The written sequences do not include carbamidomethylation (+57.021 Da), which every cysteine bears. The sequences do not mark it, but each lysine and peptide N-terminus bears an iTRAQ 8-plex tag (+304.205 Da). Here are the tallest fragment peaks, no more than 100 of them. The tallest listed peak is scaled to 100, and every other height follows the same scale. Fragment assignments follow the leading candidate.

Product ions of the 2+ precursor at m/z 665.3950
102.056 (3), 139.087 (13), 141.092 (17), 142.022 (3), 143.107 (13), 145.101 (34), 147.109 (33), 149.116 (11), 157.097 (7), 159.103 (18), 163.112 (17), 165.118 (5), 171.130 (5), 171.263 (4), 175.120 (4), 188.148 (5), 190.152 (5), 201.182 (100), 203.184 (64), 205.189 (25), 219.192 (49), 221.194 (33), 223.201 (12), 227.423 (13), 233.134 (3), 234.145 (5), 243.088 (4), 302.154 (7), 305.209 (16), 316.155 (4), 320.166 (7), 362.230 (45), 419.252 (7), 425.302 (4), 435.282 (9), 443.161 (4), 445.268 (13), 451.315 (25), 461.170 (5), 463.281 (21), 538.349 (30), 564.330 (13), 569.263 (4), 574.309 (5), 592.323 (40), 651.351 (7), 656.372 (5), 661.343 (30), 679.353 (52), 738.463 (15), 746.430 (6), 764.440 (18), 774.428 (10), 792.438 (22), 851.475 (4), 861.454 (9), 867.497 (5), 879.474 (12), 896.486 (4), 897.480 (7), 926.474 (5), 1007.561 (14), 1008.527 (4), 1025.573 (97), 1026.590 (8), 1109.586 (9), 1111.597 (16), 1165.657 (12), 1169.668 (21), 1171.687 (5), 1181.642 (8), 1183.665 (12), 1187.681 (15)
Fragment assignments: y1 +K = 451.32; y2 +S = 538.35; y4 +SI = 738.46; y5 +E = 867.50; b1 +G = 362.23; b2 +T = 463.28; b3 +E = 592.32; b4 +S = 679.35; b5 +I = 792.44; b6 +S = 879.47; b2-H2O = 445.27; b3-H2O = 574.31; b4-H2O = 661.34; b5-H2O = 774.43; b6-H2O = 861.45; a2 = 435.28; a3 = 564.33; a5 = 764.44; a6 = 851.48
Proposed sequence: GTESISK
Estimated probability: 98%
Modifications: only the fixed ones; Chemical formula: C43[13C]14H100N14[15N]2O19; Precursor error: -0.5 ppm; Matched intensity: 32%; Bonds covered: 6 of 6; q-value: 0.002; Protein match: peptidylprolyl isomerase (FKBP3, A0A452F711); Residues: 74-80; Stretches of unproven order: none

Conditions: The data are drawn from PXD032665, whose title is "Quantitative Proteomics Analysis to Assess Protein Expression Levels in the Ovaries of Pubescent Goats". This sample is of Capra hircus origin. Experimental condition: strain: Anhui white goat; material: ovary; itraq mix: prepubertal and pubertal ovaries. Digested with trypsin. Source instrument: Q Exactive HF.